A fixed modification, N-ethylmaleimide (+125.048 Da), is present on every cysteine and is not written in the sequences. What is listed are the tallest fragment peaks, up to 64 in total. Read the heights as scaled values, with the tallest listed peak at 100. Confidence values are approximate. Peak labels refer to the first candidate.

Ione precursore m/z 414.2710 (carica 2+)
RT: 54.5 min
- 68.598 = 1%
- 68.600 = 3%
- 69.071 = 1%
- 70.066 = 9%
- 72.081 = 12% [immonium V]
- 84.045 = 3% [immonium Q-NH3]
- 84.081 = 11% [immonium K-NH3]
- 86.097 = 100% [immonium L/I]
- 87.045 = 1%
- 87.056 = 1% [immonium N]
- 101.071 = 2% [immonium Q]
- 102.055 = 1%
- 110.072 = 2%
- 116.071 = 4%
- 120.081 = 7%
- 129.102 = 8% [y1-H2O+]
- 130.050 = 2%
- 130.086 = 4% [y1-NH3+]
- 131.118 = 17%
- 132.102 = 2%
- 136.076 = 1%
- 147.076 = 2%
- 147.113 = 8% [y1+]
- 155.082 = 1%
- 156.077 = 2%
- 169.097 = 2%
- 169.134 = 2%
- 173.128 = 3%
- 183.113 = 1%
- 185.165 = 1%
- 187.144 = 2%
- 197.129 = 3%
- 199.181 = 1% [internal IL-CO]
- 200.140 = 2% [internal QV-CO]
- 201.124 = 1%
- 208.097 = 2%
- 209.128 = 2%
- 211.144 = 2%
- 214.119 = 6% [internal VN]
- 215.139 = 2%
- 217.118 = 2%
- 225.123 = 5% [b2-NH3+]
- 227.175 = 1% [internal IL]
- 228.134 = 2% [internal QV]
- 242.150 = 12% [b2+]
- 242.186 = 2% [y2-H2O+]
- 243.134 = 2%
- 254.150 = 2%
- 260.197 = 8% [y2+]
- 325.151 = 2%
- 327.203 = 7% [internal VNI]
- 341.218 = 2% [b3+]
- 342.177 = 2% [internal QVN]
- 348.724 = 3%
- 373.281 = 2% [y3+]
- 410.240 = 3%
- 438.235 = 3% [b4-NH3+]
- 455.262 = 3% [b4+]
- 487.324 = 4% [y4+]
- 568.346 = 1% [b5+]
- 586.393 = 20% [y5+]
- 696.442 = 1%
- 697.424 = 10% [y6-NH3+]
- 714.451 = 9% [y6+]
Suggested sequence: LQVNILK - 99%
Modifications: none
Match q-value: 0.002
Protein: Vitellogenin-6 (vit-6, P18948)
Location: 156-162
Species: Caenorhabditis elegans
Measured neutral mass: 826.527 Da
Specificity: one end was not made by the enzyme
Stretches of unproven order: none

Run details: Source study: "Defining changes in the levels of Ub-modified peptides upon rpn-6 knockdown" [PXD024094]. Sampled organism(s): Caenorhabditis elegans. Study of how proteasome loss changes ubiquitinated peptides in young adult Caenorhabditis elegans. Day-5 adult worms were fed control vector RNAi or rpn-6 RNAi, and diGly-modified peptides were enriched and quantified label-free. Worms lysed in urea, trypsin digested, diGly (K-ε-GG) antibody enrichment of Ub-peptides, C18 StageTip cleanup, label-free LC-MS/MS on Q Exactive Plus. Conditions of this sample: material: whole worms; genotype: wild type; time: day 5 of adulthood; extract: diGly (K-ε-GG) peptide enrichment; treatment: vector RNAi (control). Proteins were digested with trypsin. The fragmentation method was HCD.